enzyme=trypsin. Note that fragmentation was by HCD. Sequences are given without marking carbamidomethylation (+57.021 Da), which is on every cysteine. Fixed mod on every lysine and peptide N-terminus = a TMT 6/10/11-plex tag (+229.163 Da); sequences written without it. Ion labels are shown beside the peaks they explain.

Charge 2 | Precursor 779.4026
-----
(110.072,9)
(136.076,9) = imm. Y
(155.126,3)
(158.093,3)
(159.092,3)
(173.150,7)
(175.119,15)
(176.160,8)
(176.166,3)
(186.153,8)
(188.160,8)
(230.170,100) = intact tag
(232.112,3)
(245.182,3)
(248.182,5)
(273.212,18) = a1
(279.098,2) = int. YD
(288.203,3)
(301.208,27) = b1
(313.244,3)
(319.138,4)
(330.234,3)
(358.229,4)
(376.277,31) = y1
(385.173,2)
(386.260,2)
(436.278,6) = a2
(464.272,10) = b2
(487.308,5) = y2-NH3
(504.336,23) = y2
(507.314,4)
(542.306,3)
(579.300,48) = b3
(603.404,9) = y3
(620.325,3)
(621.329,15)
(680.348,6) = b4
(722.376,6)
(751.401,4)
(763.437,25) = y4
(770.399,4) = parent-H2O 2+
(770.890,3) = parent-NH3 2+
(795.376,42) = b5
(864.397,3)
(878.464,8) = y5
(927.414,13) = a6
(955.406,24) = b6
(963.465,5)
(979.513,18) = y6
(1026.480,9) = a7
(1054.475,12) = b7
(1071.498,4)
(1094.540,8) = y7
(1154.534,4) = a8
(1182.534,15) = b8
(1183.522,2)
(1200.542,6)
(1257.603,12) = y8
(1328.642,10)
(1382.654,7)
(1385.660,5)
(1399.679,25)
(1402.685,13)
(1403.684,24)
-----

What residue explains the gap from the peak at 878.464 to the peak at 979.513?
The spacing comes out at 101.049. That corresponds to threonine (T), residue mass 101.048.

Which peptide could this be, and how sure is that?
1) AYDTDCVQK, probability 99%